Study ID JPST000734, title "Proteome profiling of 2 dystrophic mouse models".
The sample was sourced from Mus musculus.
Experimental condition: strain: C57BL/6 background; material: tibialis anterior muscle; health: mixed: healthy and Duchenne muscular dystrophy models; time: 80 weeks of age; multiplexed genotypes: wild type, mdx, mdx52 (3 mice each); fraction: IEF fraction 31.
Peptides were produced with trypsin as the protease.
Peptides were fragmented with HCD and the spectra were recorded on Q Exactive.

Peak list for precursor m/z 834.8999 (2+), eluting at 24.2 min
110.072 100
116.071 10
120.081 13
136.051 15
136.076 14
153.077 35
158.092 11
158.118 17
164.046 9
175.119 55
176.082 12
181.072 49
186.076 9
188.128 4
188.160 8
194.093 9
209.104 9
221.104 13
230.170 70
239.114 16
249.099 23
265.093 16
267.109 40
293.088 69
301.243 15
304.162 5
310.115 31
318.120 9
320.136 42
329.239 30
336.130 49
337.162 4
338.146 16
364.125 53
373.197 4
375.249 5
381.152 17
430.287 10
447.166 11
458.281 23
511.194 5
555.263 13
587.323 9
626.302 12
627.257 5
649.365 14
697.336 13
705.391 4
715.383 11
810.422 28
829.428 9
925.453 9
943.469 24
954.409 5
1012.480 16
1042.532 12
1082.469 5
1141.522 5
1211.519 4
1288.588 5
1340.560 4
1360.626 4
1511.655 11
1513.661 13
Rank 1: [+229.1629]-VEEQNNVYC[+57.0215]ER
Match confidence: confident
Modifications: a TMT 6/10/11-plex tag on the N-terminus and carbamidomethylation on C9; Elemental formula: C66[13C]4H110N19[15N]O25S; Calculated mass: 1667.7776 Da; Error: +4.6 ppm; Intensity explained: 29%; Bonds covered: 9 of 10; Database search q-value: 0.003; Protein match: LIM domain-binding protein 3 (Ldb3, Q9JKS4); Residues: 586-596; Protein's organism: Mus musculus; Precursor neutral mass: 1667.785 Da; Peptide ends: one end was not made by the enzyme
Peak assignments:
136.076 Y immonium
158.092 y_1-NH3
175.119 y_1
230.170 intact tag
301.243 a_1
304.162 y_2
329.239 b_1
430.287 a_2
447.166 y_3-NH3
458.281 b_2
587.323 b_3
627.257 y_4
715.383 b_4
829.428 b_5
925.453 b_6-H2O
943.469 b_6
954.409 y_7
1042.532 b_7
1082.469 y_8
1211.519 y_9
1340.560 y_10